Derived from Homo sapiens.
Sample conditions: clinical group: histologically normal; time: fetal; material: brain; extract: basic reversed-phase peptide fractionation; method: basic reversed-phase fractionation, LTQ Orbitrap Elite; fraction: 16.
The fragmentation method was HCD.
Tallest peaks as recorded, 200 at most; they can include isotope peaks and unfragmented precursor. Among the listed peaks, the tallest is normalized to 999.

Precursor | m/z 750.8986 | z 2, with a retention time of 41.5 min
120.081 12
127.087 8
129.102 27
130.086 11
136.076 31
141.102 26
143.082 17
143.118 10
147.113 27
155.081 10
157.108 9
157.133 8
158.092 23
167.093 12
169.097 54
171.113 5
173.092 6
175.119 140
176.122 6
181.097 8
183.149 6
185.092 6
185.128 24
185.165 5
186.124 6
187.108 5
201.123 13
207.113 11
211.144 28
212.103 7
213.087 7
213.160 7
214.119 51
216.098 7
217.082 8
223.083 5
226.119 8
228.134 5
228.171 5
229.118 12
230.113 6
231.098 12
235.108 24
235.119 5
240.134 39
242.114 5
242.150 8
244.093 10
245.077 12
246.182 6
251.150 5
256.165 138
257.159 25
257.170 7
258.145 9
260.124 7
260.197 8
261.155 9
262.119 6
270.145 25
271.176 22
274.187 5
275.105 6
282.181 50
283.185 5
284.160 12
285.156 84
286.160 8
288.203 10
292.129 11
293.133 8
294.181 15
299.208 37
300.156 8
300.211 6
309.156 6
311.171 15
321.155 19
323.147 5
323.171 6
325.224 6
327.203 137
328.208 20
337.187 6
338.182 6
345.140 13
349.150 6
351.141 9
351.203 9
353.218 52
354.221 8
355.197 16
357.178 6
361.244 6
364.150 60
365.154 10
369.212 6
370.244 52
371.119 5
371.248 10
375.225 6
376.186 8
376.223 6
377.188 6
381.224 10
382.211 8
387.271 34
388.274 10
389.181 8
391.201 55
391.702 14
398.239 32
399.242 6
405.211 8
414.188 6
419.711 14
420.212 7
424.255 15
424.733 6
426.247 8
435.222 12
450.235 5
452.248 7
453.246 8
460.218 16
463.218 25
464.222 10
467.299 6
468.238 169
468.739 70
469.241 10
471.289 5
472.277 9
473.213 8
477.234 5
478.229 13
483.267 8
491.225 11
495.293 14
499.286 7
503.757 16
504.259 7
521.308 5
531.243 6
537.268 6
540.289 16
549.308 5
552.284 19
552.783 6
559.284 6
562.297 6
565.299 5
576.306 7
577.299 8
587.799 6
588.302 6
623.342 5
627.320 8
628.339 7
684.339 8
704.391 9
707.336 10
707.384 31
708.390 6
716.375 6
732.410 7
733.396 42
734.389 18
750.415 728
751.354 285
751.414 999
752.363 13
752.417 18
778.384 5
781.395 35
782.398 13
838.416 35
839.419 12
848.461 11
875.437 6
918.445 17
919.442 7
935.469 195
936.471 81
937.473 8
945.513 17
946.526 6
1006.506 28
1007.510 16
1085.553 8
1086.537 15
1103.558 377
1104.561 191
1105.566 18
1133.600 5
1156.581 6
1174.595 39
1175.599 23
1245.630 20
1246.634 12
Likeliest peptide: AALAAPAPGPGSGGPGPR (99%)
PTMs: none; Calculated mass: 1499.7845 Da; Taxon: Homo sapiens; Observed mass: 1499.783 Da
Assignments: 175.12 y1, 426.25 y4, 483.27 y5, 540.29 y6, 627.32 y7, 684.34 y8, 781.40 y9, 391.20 y9++, 838.42 y10, 419.71 y10++, 935.47 y11, 468.24 y11++, 1006.51 y12, 503.76 y12++, 1103.56 y13, 552.28 y13++, 1174.60 y14, 587.80 y14++, 1245.63 y15, 143.08 b2, 256.17 b3, 327.20 b4, 398.24 b5, 495.29 b6, 157.11 y1-H2O, 158.09 y1-NH3, 918.45 y11-NH3, 1085.55 y13-H2O, 1086.54 y13-NH3, 1156.58 y14-H2O, 228.17 a3, 299.21 a4, 370.24 a5, 467.30 a6, 127.09 internal PG-CO, 141.10 internal AP-CO, 155.08 internal PG, 157.13 internal AL-CO, 169.10 internal AP, 185.13 internal AL, 212.10 internal GPG, 226.12 internal APG, 240.13 internal AAP, 242.11 internal PGS, 309.16 internal PGPG, 311.17 internal AAPA, 323.17 internal PAPG, 337.19 internal APAP, 353.22 internal LAAP, 176.12 y1 iso1, 257.17 b3 iso1, 300.21 a4 iso1, 328.21 b4 iso1, 354.22 internal LAAP iso1, 371.25 a5 iso1, 391.70 y9++ iso1, 399.24 b5 iso1, 420.21 y10++ iso1, 468.74 y11++ iso1, 469.24 y11++ iso2, 504.26 y12++ iso1, 552.78 y13++ iso1, 588.30 y14++ iso1, 782.40 y9 iso1, 839.42 y10 iso1, 919.44 y11-NH3 iso1, 936.47 y11 iso1, 937.47 y11 iso2, 1007.51 y12 iso1, 1104.56 y13 iso1, 1105.57 y13 iso2, 1175.60 y14 iso1, 1246.63 y15 iso1